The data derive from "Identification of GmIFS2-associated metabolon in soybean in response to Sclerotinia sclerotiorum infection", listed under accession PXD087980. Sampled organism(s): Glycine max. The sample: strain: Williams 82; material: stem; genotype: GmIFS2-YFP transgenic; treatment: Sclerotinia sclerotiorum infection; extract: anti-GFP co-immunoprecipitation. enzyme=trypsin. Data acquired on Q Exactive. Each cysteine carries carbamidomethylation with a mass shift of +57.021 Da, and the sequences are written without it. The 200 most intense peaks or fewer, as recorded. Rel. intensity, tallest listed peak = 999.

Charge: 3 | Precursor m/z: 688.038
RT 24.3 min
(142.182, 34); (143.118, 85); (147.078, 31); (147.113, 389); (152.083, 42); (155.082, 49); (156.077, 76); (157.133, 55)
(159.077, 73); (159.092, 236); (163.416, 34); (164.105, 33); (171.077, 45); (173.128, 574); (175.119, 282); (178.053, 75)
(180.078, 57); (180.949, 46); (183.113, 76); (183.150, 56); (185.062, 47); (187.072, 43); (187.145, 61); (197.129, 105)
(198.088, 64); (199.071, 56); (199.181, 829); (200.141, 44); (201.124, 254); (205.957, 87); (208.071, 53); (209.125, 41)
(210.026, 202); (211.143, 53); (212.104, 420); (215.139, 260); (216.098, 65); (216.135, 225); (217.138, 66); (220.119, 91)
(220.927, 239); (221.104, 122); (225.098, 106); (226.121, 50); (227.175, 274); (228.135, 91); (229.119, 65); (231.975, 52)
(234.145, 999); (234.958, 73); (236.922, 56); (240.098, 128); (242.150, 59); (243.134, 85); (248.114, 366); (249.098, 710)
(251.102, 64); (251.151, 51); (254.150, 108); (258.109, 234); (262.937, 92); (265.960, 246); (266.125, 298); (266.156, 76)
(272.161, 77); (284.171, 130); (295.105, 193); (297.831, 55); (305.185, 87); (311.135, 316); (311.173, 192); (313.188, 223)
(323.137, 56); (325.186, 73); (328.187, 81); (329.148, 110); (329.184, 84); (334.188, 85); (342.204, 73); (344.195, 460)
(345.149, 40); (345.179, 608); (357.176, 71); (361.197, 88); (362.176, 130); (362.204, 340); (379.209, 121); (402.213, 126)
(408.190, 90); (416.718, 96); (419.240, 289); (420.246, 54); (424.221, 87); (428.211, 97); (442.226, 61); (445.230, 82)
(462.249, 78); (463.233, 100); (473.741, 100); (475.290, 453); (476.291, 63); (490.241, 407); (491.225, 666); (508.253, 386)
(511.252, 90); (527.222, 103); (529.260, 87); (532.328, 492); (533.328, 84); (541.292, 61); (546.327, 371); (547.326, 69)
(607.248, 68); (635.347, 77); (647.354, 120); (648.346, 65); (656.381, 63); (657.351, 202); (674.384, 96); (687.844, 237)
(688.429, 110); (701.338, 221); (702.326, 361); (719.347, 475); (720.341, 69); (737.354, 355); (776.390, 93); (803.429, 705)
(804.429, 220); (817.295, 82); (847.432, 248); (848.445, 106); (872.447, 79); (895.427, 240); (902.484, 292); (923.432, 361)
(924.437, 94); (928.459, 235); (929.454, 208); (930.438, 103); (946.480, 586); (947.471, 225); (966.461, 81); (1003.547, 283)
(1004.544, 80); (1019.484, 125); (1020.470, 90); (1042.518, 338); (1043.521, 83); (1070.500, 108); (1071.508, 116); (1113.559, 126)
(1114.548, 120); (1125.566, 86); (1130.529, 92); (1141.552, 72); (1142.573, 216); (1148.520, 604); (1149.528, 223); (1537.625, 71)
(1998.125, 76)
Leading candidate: QHLEPNLGGLTVEQAIQSK (0.99)
Molecular formula: C89H148N26O30 | Calculated monoisotopic mass: 2061.0855 Da | Share of listed intensity explained: 54% | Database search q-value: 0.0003 | Observed mass: 2061.092 Da | Order not fixed by the main ion series: Q1-H2, P5-N6, T11-V12
Fragment annotation:
  147.11 y1
  234.15 y2
  362.20 y3
  475.29 y4
  546.33 y5
  674.38 y6
  803.43 y7
  402.21 y7(2+)
  1003.55 y9
  266.13 b2
  379.21 b3
  508.25 b4
  719.35 b6
  416.72 b7(2+)
  445.23 b8(2+)
  946.48 b9
  473.74 b9(2+)
  216.14 y2-H2O
  344.20 y3-H2O
  345.18 y3-NH3
  657.35 y6-NH3
  329.18 y6-NH3(2+)
  248.11 b2-H2O
  249.10 b2-NH3
  361.20 b3-H2O
  490.24 b4-H2O
  491.23 b4-NH3
  701.34 b6-H2O
  702.33 b6-NH3
  928.46 b9-H2O
  173.13 int(TV-CO)
  183.11 int(TV-H2O)
  187.15 int(LT-CO)
  197.13 int(LT-H2O)
  198.09 int(QS-H2O)
  200.14 int(NL-CO)
  201.12 int(TV)
  212.10 int(PN)
  215.14 int(LT)
  216.10 int(QS)
  228.14 int(NL)
  229.12 int(VE)
  240.10 int(EQ-H2O)
  242.15 int(IQ)
  243.13 int(LE)
  251.15 int(HL)
  254.15 int(GLT-H2O)
  258.11 int(EQ)
  272.16 int(GLT)
  311.14 int(EQA-H2O)
  313.19 int(QAI)
  325.19 int(PNL)
  329.15 int(EQA)
  357.18 int(VEQ)
  217.14 y2-H2O iso1
  476.29 y4 iso1
  547.33 y5 iso1
  804.43 y7 iso1
  929.45 b9-H2O iso1
  1004.54 y9 iso1